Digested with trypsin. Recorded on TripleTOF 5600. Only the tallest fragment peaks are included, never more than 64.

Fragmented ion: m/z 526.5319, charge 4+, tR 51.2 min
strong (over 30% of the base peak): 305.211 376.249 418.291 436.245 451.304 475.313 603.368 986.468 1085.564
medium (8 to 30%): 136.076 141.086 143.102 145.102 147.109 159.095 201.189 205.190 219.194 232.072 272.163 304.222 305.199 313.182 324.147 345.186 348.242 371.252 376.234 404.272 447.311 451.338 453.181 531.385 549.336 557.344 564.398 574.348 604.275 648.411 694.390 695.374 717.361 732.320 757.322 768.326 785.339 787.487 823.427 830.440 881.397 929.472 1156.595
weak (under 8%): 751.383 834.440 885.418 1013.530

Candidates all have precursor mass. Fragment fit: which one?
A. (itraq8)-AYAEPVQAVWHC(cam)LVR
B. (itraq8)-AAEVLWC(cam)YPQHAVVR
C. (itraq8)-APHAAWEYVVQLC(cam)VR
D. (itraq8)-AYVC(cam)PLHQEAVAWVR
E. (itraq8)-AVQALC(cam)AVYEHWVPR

(itraq8)-AVQALC(cam)AVYEHWVPR, candidate E. Tally of matched b and y ions: 1 for A, 1 for B, 1 for C, 2 for D and 9 for E.

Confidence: confident
Ions assigned:
m/z 136.076: Imm-Y
m/z 305.211: intact tag
m/z 376.249: b1
m/z 475.313: b2
m/z 603.368: b3
m/z 694.390: y5
m/z 787.487: b5
m/z 823.427: y6
m/z 986.468: y7
m/z 1085.564: y8
m/z 1156.595: y9